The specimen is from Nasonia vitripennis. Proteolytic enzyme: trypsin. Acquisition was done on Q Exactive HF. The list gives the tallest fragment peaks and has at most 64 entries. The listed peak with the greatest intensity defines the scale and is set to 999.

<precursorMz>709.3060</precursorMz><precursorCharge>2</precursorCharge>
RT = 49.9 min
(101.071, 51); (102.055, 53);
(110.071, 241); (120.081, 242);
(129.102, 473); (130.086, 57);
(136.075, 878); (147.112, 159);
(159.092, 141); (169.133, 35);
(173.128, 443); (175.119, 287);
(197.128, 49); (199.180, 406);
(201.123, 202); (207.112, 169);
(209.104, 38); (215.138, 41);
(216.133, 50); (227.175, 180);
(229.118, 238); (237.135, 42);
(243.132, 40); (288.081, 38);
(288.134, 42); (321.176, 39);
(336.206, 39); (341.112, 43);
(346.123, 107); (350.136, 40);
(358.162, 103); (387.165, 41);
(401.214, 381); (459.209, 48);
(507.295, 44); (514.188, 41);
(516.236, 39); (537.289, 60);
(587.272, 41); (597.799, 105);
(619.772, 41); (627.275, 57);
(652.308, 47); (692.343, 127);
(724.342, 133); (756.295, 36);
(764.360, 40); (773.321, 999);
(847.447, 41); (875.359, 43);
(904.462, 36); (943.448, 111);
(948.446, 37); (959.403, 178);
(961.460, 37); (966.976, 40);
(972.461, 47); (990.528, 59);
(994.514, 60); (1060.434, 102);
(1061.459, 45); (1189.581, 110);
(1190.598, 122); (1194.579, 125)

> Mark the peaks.
175.12 y1; 401.21 y3; 516.24 y4; 773.32 y6; 387.17 y6 2+; 959.40 y7; 229.12 b2; 358.16 b3; 459.21 b4; 756.30 y6-NH3; 627.28 b5-H2O; 201.12 a2; 346.12 int(DET); 102.06 imm. E; 159.09 imm. W

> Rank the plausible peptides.
IDETWPC[+57.0215]DPER (99%)

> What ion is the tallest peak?
m/z 773.321 represents y6, namely the last 6 residues (PCDPER), charge 1+.